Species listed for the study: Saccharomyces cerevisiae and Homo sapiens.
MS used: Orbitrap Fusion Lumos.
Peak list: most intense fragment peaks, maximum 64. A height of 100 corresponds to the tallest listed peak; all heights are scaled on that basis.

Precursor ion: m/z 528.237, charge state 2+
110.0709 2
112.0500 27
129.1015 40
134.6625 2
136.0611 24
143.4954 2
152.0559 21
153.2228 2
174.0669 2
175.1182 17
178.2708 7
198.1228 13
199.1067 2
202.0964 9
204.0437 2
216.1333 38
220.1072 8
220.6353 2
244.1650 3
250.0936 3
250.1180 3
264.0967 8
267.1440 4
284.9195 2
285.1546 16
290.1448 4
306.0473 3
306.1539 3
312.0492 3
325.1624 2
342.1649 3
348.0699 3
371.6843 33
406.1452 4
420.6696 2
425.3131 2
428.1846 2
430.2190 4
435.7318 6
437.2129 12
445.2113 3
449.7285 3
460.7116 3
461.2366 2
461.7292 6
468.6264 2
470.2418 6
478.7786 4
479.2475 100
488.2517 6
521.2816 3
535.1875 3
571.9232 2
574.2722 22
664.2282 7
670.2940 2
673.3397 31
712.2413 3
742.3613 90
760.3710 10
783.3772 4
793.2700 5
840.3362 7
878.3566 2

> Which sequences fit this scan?
  SKS[Phospho]VHFDR: 99%

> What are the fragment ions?
175.1182 y1; 290.1448 y2; 437.2129 y3; 574.2722 y4; 673.3397 y5; 840.3362 y6; 420.6696 y6^2; 216.1333 b2; 742.3613 y6-98; 371.6843 y6-98^2; 435.7318 y7-98^2; 198.1228 b2-18; 199.1067 b2-17; 285.1546 b3-98; 521.2816 b5-98; 783.3772 b7-98; 479.2475 precursor-98^2; 110.0709 immonium H